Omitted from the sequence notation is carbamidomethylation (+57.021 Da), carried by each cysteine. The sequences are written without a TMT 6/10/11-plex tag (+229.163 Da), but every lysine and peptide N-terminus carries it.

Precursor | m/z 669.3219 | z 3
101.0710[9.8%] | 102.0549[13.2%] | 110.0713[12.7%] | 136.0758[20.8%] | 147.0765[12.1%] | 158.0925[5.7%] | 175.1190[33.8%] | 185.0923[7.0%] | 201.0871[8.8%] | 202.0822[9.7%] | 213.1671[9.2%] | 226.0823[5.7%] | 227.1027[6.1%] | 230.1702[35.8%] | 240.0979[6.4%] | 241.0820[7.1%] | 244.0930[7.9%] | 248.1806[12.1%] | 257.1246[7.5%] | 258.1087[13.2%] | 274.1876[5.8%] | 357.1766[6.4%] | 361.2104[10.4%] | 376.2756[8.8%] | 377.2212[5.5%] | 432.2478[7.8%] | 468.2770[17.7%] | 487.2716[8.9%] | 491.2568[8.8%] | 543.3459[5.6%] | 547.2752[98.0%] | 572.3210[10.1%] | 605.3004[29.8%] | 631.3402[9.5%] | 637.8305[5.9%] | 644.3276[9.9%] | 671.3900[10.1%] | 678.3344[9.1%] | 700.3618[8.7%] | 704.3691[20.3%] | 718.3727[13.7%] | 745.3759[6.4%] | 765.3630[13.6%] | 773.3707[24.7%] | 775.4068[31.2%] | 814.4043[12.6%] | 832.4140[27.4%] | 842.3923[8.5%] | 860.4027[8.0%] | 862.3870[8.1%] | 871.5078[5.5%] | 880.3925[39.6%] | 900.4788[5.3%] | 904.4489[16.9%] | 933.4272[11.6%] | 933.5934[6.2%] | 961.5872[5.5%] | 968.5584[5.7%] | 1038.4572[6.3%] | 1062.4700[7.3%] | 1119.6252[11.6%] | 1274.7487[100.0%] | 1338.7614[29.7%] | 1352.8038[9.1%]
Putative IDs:
  MADPESNQEAVNSSAAR (prob. 99%)
Formula: C77[13C]4H133N24[15N]O32S
Calculated mass: 2004.9374 Da
Precursor error: +3.2 ppm
Bonds covered: 12 of 16
Source protein: E3 ubiquitin-protein ligase TRIP12 (TRIP12, Q14669)
Protein's organism: Homo sapiens
Annotated peaks: 175.1190 is y1+, 491.2568 is y5+, 605.3004 is y6+, 704.3691 is y7+, 775.4068 is y8+, 904.4489 is y9+, 361.2104 is b1+, 432.2478 is b2+, 547.2752 is b3+, 644.3276 is b4+, 773.3707 is b5+, 860.4027 is b6+, 158.0925 is y1-NH3+, 842.3923 is b6-H2O+, 745.3759 is a5+, 101.0710 is Imm-Q, 102.0549 is Imm-E, 230.1702 is whole tag

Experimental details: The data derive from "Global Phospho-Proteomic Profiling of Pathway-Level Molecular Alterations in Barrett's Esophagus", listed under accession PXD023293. Species sampled: Homo sapiens. Sample details: material: esophageal biopsy; multiplexed: Barrett's esophagus, paired adjacent normal and non-Barrett's control biopsies. Enzyme: trypsin. Measurements were performed with Q Exactive HF-X as the instrument. Fragment peaks have been charge-reduced to 1+ wherever their charge could be determined.